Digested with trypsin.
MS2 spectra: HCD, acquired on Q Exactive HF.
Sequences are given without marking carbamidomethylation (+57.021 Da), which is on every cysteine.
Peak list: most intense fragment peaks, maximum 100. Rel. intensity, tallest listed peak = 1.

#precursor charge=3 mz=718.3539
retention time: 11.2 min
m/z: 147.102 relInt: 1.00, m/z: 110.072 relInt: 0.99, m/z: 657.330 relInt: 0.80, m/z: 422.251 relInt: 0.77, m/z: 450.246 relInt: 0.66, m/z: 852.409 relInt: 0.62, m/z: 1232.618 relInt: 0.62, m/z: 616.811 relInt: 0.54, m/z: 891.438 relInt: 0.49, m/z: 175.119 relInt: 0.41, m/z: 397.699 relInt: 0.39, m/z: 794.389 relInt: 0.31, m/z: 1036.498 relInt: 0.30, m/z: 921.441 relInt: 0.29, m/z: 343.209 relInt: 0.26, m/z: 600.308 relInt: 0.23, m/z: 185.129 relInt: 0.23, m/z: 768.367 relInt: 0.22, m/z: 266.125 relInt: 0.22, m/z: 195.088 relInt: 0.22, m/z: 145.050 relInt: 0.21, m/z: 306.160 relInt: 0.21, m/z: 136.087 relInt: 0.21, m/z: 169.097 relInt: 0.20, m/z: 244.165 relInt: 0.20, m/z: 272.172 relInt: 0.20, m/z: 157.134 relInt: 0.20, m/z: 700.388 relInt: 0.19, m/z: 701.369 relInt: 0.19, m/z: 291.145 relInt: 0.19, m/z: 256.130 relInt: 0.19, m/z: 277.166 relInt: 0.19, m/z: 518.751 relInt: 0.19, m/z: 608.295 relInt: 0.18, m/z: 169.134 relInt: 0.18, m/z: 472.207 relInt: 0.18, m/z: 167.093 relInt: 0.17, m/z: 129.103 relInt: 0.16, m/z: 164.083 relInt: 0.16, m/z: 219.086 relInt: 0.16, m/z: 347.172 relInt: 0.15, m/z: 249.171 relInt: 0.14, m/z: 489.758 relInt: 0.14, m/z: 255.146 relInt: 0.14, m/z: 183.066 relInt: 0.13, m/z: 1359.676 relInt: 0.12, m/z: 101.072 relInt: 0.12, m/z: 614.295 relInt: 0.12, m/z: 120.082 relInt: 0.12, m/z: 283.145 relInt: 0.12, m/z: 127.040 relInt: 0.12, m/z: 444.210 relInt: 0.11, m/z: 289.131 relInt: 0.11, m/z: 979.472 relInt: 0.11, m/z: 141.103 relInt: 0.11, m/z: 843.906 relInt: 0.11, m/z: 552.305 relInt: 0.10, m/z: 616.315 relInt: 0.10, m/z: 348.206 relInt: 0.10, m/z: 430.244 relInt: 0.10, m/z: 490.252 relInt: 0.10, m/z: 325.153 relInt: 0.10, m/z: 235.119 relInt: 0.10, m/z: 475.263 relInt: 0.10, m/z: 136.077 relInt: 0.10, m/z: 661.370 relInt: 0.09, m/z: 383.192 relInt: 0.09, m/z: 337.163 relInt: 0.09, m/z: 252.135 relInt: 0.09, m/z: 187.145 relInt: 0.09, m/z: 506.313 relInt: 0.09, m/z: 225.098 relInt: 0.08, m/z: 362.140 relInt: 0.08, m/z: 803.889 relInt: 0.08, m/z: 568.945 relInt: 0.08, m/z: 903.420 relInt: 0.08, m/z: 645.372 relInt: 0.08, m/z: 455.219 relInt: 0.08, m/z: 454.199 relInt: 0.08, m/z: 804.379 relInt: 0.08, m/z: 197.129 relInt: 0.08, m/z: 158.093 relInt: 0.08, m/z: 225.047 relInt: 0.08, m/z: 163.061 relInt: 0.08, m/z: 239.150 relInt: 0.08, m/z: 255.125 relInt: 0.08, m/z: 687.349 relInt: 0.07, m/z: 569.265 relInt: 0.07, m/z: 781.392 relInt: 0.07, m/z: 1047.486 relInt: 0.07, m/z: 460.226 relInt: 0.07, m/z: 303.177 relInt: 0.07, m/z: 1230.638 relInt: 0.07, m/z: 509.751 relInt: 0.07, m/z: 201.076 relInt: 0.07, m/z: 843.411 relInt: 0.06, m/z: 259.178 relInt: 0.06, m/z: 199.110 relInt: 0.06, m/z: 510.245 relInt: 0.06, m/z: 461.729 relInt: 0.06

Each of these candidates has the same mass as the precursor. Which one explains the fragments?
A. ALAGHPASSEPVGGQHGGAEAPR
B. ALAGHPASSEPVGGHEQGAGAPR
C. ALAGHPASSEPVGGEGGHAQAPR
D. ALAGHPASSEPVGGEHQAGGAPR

A fits best. b and y ions matched in the spectrum: 22 for A, 17 for B, 17 for C and 17 for D.

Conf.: confident, 99%
Interpreted peaks: {"imm. H": 110.072, "y7": 657.330, "a5": 422.251, "b5": 450.246, "y18²⁺": 852.409, "y13": 1232.618, "y13²⁺": 616.811, "y1": 175.119, "y8²⁺": 397.699, "y8": 794.389, "y11": 1036.498, "b10": 921.441, "y3": 343.209, "y6": 600.308, "b2": 185.129, "y16²⁺": 768.367, "int QH": 266.125, "int GH": 195.088, "int PA": 169.097, "y2": 272.172, "a2": 157.134, "int PAS": 256.130, "y11²⁺": 518.751, "y13-NH3²⁺": 608.295, "int PV-CO": 169.134, "int PASSE": 472.207, "int GH-CO": 167.093, "y2-NH3": 255.146, "b15": 1359.676, "imm. Q": 101.072, "y10": 979.472, "int PA-CO": 141.103, "y18-H2O²⁺ isotope": 843.906, "b14²⁺": 616.315, "int HP": 235.119, "int EPVG": 383.192, "y17²⁺": 803.889, "int PV": 197.129, "y1-NH3": 158.093, "b11²⁺": 509.751, "y18-H2O²⁺": 843.411, "y9²⁺": 461.729}